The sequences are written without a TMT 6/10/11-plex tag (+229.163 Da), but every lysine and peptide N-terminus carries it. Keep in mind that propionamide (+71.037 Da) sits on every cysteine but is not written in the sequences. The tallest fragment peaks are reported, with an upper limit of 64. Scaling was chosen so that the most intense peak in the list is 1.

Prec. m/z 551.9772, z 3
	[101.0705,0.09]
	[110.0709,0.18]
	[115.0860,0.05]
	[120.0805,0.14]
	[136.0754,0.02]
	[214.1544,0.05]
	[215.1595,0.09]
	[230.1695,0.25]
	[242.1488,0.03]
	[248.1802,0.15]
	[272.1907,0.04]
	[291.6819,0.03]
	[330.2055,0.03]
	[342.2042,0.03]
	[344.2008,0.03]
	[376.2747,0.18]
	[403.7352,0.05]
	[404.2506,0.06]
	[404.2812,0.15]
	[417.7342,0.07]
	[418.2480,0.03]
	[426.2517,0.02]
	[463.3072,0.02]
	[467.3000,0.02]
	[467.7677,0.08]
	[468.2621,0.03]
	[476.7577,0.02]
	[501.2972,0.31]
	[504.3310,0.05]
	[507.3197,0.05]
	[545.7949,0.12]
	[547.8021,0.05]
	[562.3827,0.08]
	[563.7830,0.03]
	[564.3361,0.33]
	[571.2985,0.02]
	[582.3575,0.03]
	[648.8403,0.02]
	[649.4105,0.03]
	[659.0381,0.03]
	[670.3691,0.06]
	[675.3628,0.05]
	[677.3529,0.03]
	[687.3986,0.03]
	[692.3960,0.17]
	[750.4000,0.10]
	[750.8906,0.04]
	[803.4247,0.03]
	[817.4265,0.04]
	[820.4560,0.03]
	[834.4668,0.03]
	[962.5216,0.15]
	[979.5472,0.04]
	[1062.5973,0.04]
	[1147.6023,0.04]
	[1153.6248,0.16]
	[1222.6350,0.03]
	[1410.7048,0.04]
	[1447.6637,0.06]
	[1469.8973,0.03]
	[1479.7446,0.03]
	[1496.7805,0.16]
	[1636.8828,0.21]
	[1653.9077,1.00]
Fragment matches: y1 +K at 376.27 | y2 +M at 507.32 | y3 +G at 564.34 | y4 +Q at 692.40 | y5 +Q at 820.46 | y8 +SVF at 1153.62 | b2 +RN(deam) at 501.30 | b4 +SV at 687.40 | b4^2 at 344.20 | b5 +F at 834.47 | b5^2 at 417.73 | b6 +Q at 962.52 | b7^2 +Q at 545.79 | b8 +G at 1147.60 | y4-NH3 at 675.36 | y5-NH3 at 803.42 | b2-H2O^2 at 242.15 | b3-NH3 at 571.30 | b4-NH3 at 670.37 | precursor at 1653.91 | immonium Q at 101.07 | immonium F at 120.08 | cleaved tag at 230.17
Proposed sequence: RN(deam)SVFQQGMK - 0.99
Mods: deamidation on N2 | Elemental formula: C66[13C]8H122N18[15N]2O20S | Precursor error: +1.4 ppm | Explained intensity: 59% | Bond coverage: 7 of 9 | Observed mass: 1652.910 Da

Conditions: Derived from Mus musculus. Sample details: material: brain myelin; mixed conditions: wild type and FA2H knockout at 6, 13 and 17 months. The proteins were cleaved with trypsin. The spectra were recorded on LTQ Orbitrap Velos. Fragment m/z values are singly charged equivalents where a charge could be assigned, and as recorded otherwise.